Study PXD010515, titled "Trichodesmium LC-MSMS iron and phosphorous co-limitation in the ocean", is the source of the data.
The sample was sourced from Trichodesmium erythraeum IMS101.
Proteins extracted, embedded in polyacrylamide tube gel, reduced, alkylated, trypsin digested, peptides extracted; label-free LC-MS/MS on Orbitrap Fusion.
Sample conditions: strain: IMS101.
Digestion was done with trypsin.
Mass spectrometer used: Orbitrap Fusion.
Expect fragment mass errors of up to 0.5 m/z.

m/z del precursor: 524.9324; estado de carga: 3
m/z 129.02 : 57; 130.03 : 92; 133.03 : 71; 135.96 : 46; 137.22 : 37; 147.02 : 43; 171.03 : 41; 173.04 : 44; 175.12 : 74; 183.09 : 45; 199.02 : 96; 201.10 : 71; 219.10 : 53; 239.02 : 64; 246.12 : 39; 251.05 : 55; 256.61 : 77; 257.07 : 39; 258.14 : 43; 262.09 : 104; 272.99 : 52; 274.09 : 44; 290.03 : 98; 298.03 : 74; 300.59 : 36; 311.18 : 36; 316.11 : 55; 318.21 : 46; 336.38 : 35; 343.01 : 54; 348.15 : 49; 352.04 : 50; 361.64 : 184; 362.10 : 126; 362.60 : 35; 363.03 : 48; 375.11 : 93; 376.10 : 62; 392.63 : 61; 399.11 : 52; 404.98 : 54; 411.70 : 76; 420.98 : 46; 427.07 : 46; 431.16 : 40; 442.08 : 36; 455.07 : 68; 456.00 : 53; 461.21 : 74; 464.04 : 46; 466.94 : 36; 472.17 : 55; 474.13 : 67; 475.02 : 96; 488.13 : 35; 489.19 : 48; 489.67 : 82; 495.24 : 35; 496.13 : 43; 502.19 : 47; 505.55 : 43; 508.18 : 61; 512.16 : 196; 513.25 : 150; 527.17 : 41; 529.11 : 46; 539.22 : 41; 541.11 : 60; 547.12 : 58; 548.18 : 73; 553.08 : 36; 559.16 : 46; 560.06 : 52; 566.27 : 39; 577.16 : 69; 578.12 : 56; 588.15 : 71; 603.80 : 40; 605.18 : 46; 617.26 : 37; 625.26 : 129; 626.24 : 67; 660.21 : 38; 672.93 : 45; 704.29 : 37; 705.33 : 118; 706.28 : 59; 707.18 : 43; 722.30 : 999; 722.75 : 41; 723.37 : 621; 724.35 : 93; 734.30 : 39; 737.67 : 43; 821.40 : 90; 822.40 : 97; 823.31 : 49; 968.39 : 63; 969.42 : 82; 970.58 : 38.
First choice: C(cam)EDSLFVPLHTVR
Match probability: 99%
Other contenders: none close
Modified residues: carbamidomethylation on C1
Mass error: -0.8 ppm
Intensity explained: 31%
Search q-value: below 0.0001
Annotated peaks: 262.09 = a2, 290.03 = b2, 361.64 = y6++, 375.11 = y3, 404.98 = b3, 475.02 = b8++ or b4-NH3, 512.16 = y4, 605.18 = b5, 625.26 = y5, 626.24 = y5 isotope, 705.33 = y6-NH3, 706.28 = y6-NH3 isotope, 722.30 = y6, 821.40 = y7, 968.39 = y8